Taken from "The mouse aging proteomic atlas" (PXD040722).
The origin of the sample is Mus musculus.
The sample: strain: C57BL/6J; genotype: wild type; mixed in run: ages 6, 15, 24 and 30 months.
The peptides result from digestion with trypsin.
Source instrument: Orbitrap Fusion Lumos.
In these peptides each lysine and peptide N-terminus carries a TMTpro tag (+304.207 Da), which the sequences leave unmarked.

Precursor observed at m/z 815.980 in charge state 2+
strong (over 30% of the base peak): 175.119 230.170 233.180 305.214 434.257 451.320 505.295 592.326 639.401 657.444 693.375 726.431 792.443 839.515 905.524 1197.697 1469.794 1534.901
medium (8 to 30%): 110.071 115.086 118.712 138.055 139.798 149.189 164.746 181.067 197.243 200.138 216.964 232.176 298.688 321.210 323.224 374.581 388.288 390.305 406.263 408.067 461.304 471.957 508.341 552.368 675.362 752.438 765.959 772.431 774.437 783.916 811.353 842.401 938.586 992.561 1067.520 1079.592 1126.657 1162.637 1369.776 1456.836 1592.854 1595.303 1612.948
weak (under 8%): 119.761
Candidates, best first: {"EASTVLSSTK": "99%"}
Calculated mass: 1629.9434 Da; Matched intensity: 54%; Measured neutral mass: 1629.945 Da; Order taken from the database: none
Fragment annotation:
451.32  y1
552.37  y2
639.40  y3
726.43  y4
839.52  y5
938.59  y6
1126.66  y8
1197.70  y9
434.26  b1
505.30  b2
592.33  b3
693.38  b4
792.44  b5
905.52  b6
992.56  b7
1079.59  b8
675.36  b4-H2O
774.44  b5-H2O
1162.64  b9-H2O
406.26  a1
305.21  cleaved tag